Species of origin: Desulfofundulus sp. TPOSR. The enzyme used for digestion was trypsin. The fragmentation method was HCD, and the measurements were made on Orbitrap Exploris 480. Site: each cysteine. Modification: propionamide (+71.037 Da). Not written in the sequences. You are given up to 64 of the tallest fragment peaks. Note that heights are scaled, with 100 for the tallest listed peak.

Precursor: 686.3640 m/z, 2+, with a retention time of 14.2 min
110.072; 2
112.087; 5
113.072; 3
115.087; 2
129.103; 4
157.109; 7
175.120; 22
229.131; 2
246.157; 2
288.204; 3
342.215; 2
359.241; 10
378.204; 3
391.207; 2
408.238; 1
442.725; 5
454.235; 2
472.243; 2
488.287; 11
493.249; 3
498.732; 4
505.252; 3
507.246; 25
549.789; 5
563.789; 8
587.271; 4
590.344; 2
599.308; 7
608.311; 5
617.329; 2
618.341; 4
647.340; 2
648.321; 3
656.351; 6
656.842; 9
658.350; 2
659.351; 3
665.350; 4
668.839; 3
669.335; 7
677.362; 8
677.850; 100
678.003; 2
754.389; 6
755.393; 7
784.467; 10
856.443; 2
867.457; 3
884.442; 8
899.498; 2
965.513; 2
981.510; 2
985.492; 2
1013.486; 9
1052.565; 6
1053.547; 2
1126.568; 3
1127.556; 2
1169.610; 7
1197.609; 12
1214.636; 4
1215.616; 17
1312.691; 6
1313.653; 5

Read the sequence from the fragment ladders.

For the precursor at m/z 686.3640 in charge state 2+, the neutral mass is 1370.713 Da.

y series from the C-terminal end, starting value H2O + H+ (19.018):
y1 175.120: +156.102 = R
y2 246.157: +71.037 = A
y3 359.241: +113.084 = L/I
y4 488.287: +129.046 = E
y5 617.329: +129.042 = E
y6 754.389: +137.060 = H
y8 981.510: +227.121 = a gap, perhaps A + R, or L/I + N, or Q + V
y10 1215.616: +234.106 = a gap, perhaps A + Y, or F + S, or H + P
Delta mass, final y ion to intact peptide (MH+): 156.10 = R

b series | from N-terminus | start H+ (1.007):
b ion 391.207: +390.200 = an unread stretch
b ion 505.252: +114.045 = N
b ion 618.341: +113.089 = L/I
b ion 755.393: +137.052 = H
b ion 884.442: +129.049 = E
b ion 1013.486: +129.044 = E
b ion 1126.568: +113.082 = L/I
b ion 1197.609: +71.041 = A
MH+ minus water minus the last b ion: 156.10 = R

Together the steps give R(234.106 Da)NLHEELAR, with each open stretch written as its mass. L stands for leucine or isoleucine, which have the same mass.

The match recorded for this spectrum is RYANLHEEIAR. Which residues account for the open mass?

Gap 234.106 -> YA (234.100)
Total: 1370.705 Da calculated, 1370.713 Da from the precursor.

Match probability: 0.99
Annotation: 110.072 (imm(H)), 112.087 (imm(R-NH3)), 157.109 (y1-H2O), 175.120 (y1), 229.131 (y2-NH3), 246.157 (y2), 342.215 (y3-NH3), 359.241 (y3), 378.204 (b6^2), 391.207 (b3), 442.725 (b7^2), 488.287 (y4), 498.732 (b8-NH3^2), 505.252 (b4), 507.246 (b8^2), 563.789 (b9^2), 590.344 (a5), 599.308 (b10^2), 608.311 (y10^2), 617.329 (y5), 618.341 (b5), 677.362 (parent-H2O^2), 677.850 (parent-NH3^2), 754.389 (y6), 755.393 (b6), 856.443 (a7), 884.442 (b7), 981.510 (y8), 985.492 (a8), 1013.486 (b8), 1126.568 (b9), 1169.610 (a10), 1197.609 (b10), 1215.616 (y10)
Further peaks fit a co-eluting peptide: DDKLDPVVGREK, charge 2, m/z 685.87; its peaks: 472.243 (b4), 587.271 (b5), 784.467 (y7), 899.498 (y8)